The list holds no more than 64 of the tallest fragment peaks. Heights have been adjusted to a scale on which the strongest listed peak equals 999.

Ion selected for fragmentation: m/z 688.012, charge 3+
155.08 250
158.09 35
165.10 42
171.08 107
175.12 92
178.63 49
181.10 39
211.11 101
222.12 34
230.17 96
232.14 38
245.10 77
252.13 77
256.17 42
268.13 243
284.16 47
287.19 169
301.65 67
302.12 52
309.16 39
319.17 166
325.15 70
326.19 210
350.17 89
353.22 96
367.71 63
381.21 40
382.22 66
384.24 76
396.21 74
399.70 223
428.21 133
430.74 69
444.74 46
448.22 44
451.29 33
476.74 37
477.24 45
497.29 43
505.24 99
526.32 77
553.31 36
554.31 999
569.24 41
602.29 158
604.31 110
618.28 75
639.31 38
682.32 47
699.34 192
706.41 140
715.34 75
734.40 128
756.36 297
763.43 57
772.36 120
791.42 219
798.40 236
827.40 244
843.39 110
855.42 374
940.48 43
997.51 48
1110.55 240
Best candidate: [+229.1629]-GPP[+15.9949]GPM[+15.9949]GPP[+15.9949]GLAGPPGESGR (likely); or [+229.1629]-GPP[+15.9949]GP[+15.9949]MGPP[+15.9949]GLAGPPGESGR (long shot)
The peaks do not settle the modification site.
Source protein: Collagen alpha-1(I) chain (COL1A1, P02452); Residues: 995-1014; Species: Homo sapiens
Annotation (best match): 155.08: internal GP, 158.09: y1-17, 171.08: internal P[+15.9949]G, 175.12: y1, 211.11: internal PP[+15.9949], 230.17: whole tag, 232.14: y2, 245.10: internal PM[+15.9949], 252.13: internal GPP, 268.13: internal PP[+15.9949]G, 284.16: internal P[+15.9949]GL, 287.19: b1, 301.65: y6^2, 302.12: internal GPM[+15.9949], 309.16: internal GPPG, 319.17: y3, 325.15: internal GPP[+15.9949]G, 350.17: y7^2, 381.21: internal PP[+15.9949]GL, 384.24: b2, 448.22: y4, 497.29: b3, 505.24: y5, 526.32: a4, 554.31: b4, 569.24: internal PP[+15.9949]GPM[+15.9949]G, 602.29: y6, 604.31: y13^2, 682.32: y7-17, 699.34: y7, 734.40: b6-64, 756.36: y8, 791.42: b7-64, 798.40: b6, 827.40: y9, 855.42: b7, 940.48: y10, 997.51: y11, 1110.55: y12

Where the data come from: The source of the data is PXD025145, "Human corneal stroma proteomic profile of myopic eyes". The sample comes from Homo sapiens. Lenticule stroma pooled, SDT lysis, FASP trypsin digestion, TMT labelling (6 channels), high-pH reversed-phase fractionation; nano-LC C18, Q Exactive positive mode, data-dependent top-10 HCD. Recorded for this sample: run type: fraction series; material: corneal stroma tissue (surgical lenticule); clinical group: myopia; tmt channels: low myopia (3 pools) and high myopia (3 pools); fraction: fraction 5. The peptides come from proteins digested with trypsin. Spectra from Q Exactive, fragmentation method HCD.